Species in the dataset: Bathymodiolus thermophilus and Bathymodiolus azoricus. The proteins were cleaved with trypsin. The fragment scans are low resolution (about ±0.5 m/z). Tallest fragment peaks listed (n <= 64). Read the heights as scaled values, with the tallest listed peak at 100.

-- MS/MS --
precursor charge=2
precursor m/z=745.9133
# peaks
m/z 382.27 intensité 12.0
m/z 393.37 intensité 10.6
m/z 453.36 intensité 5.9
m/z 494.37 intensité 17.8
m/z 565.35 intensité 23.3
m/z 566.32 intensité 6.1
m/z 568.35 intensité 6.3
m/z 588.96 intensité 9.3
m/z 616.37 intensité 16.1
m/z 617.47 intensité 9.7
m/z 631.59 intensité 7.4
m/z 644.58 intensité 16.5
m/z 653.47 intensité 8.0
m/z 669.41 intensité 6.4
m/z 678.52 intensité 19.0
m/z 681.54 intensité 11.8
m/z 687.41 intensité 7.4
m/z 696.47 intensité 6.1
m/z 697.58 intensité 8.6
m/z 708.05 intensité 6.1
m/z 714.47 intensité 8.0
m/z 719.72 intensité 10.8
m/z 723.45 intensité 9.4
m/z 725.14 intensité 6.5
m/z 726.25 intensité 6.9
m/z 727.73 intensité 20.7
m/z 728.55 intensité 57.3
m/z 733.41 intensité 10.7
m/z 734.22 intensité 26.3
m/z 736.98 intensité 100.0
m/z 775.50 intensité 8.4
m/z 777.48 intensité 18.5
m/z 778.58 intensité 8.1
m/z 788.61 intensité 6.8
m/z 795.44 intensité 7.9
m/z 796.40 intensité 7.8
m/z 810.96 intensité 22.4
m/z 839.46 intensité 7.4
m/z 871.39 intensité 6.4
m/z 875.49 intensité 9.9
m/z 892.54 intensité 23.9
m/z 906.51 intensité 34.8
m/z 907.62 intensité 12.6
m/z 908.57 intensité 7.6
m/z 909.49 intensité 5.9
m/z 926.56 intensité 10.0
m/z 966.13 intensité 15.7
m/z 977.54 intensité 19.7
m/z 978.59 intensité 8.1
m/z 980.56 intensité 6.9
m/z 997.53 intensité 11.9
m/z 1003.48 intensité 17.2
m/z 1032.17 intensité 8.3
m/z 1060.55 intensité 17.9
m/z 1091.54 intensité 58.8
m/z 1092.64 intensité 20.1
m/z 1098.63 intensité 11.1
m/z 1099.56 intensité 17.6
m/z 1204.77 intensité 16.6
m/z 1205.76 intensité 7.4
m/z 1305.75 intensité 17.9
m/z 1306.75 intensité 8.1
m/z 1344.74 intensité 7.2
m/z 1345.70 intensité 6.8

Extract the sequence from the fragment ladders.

The 2+ precursor ion, m/z 745.9133, has neutral mass 1489.812 Da.

Beginning at water plus a proton (19.018), read the y ions from the C-terminus:
y? 393.37: +374.35 = a gap of unknown composition
y? 494.37: +101.00 = T
y? 565.35: +70.98 = A
y? 678.52: +113.17 = L/I
y? 777.48: +98.96 = V
y? 906.51: +129.03 = E
y? 977.54: +71.03 = A
y? 1091.54: +114.00 = N
y? 1204.77: +113.23 = L/I
y? 1305.75: +100.98 = T
What is left from the last y ion to MH+: 185.07 = a gap that could be A + N, or G + K/Q

b series read N-terminus first; origin at a proton (1.007):
b? 714.47: +713.46 = a gap of unknown composition
b? 926.56: +212.09 = a gap that could be D + P, or L/I + V
b? 997.53: +70.97 = A
b? 1098.63: +101.10 = T
b? 1344.74: +246.11 = a gap that could be D + M, or F + V, or M(+15.99) + V
Subtracting water and the last b ion from MH+: 128.07 = K/Q

So far the sequence reads <gap 185.07>TLNAEVLAT<gap 246.11>(K/Q), with masses in place of the unread parts. Read L as L or I.

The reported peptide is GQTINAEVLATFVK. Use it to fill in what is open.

185.07 Da is GQ, whose residues add up to 185.080.
246.11 Da is FV, whose residues add up to 246.137.
The peptide's calculated mass is 1489.814 Da.

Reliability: 99%
Fragment annotation: b4-H2O+ 382.27; y3+ 393.37; y4+ 494.37; y5+ 565.35; y5+ iso1 566.32; b6-NH3+ 568.35; y12++ 653.47; y6+ 678.52; b7-H2O+ 696.47; b7+ 714.47; precursor-H2O++ 736.98; y7+ 777.48; y7+ iso1 778.58; b8-H2O+ 795.44; y8+ 906.51; y8+ iso1 907.62; b9+ 926.56; y9+ 977.54; y9+ iso1 978.59; b10-NH3+ 980.56; b10+ 997.53; y10+ 1091.54; y10+ iso1 1092.64; b11+ 1098.63; y11+ 1204.77; y11+ iso1 1205.76; y12+ 1305.75; y12+ iso1 1306.75; b13+ 1344.74; b13+ iso1 1345.70